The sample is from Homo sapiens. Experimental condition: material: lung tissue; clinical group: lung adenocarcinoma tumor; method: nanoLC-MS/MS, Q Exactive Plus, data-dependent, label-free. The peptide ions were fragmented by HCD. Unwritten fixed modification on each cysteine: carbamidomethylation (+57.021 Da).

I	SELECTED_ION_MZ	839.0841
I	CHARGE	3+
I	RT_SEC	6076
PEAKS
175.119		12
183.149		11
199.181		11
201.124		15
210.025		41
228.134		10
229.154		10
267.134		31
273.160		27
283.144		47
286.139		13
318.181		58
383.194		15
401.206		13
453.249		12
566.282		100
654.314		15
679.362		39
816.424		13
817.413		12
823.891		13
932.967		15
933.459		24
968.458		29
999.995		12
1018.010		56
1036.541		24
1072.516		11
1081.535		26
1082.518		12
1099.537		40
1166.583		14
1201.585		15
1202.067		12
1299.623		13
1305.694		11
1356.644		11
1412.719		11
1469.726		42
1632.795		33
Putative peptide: LGFYGLDESDLDKVFHLPTTTF, probability 90%
Elemental formula: C118H171N25O36
Monoisotopic mass: 2514.2319 Da
Explained intensity: 45%
Cleavages seen: 9 of 21
Protein: 2-oxoglutarate dehydrogenase complex component E1 (OGDH, Q02218)
Order not fixed by the main ion series: G2-F3, G5-L6, D7-L11, D12-F15, P18-T20, T21-F22
Identified fragments: y(5) 566.282, b(3) 318.181, y(18)²⁺ 1018.010, y(19)²⁺ 1099.537, y(6) 679.362, y(2) 267.134, y(16)²⁺ 932.967, y(21)²⁺ 1201.585, b(21)-H2O²⁺ 1166.583, y(7) 816.424, internal PTTT 401.206, internal GLD 286.139, y(11) 1305.694